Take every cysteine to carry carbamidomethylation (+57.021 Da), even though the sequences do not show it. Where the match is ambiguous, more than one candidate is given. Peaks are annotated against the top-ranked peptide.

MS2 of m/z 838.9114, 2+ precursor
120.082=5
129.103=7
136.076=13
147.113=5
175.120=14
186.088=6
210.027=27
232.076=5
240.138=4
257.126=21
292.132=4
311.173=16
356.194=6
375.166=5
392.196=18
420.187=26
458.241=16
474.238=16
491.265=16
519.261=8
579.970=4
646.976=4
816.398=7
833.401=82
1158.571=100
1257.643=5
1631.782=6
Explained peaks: y1 = 175.120, y4 = 458.241, y7 = 833.401, y10 = 1158.571, y11 = 1257.643, b3 = 186.088, b4 = 257.126, b5 = 420.187, b6 = 519.261, a5 = 392.196, a6 = 491.265, internal-GAY = 292.132, immonium F = 120.082, immonium Y = 136.076
Candidate sequences:
* AGGAYVPLDPMFPADR (prob. 90%)
Formula: C76H113N19O22S; Mass error: +3.2 ppm; Share of listed intensity explained: 75%; Bond coverage: 7 of 15; Neutral mass: 1675.808 Da; Order taken from the database: A1-G3, P7-D9, P10-F12, P13-D15

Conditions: The protease here was trypsin. MS used: Q Exactive.